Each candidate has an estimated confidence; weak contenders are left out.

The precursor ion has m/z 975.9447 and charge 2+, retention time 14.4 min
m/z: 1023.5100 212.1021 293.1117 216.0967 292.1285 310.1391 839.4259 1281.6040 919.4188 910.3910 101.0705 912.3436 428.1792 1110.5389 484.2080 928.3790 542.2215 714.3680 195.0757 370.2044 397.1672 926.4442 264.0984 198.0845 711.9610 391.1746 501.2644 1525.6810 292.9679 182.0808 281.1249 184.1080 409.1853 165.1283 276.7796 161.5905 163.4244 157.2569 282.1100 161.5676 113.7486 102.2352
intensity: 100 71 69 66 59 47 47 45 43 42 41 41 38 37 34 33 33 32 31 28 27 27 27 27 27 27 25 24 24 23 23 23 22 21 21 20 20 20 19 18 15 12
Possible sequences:
#1 NPSQDQGNSPSGKGISSQY, secure
Monoisotopic mass: 1949.8715 Da | Protein match: Semenogelin-1 (SEMG1, P04279) | Position in protein: 141-159 | Protein's organism: Homo sapiens | Peptide ends: one end was not made by the enzyme | Residues the ladder does not order: N1-P2, S3-D5, G7-N8, G12-I15
Peak labels: 1023.5100 y10, 212.1021 b2, 293.1117 y2-NH3, 216.0967 internal SQ, 292.1285 y2-H2O, 310.1391 y2, 839.4259 y8, 1281.6040 y13, 101.0705 Q immonium, 428.1792 internal PSQD, 1110.5389 y11, 484.2080 y4, 928.3790 b9, 542.2215 b5, 195.0757 b2-NH3, 397.1672 y3, 926.4442 y9, 182.0808 y1, 281.1249 b3-H2O, 184.1080 a2, 409.1853 b4-H2O, 282.1100 b3-NH3

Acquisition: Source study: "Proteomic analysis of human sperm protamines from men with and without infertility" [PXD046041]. Sample species: Homo sapiens. The sample: material: sperm; extract: acid-extracted protamines, gel bands of protamine 1 and 2. The proteins were cleaved with chymotrypsin. MS used: Orbitrap Fusion Lumos.